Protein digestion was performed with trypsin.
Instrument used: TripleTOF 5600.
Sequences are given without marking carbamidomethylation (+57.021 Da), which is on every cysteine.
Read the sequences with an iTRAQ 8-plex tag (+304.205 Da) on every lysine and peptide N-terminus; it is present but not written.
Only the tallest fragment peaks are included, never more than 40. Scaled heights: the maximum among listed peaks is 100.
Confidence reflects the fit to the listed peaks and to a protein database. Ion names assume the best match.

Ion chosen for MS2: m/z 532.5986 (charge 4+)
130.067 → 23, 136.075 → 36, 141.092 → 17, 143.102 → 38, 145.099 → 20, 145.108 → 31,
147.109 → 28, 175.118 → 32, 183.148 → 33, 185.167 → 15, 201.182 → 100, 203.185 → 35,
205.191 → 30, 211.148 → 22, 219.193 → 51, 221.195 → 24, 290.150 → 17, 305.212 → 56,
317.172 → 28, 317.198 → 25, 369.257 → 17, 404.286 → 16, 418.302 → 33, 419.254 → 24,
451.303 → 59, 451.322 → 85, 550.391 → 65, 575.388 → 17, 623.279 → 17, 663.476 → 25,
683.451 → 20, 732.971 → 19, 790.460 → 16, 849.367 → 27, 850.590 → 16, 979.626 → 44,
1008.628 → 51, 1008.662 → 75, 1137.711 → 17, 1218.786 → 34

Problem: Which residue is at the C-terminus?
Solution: Lysine, symbol K.

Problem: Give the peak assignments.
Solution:
451.322 y1 +K
550.391 y2 +V
663.476 y3 +L
418.302 b1 +L
1008.662 b4 +TGK
1218.786 b6 +PL
683.451 b7(2+) +F
732.971 b8(2+) +V

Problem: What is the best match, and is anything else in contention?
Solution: LTGKPLFVLVK, 99%

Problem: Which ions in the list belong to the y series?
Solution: y1, y2 and y3.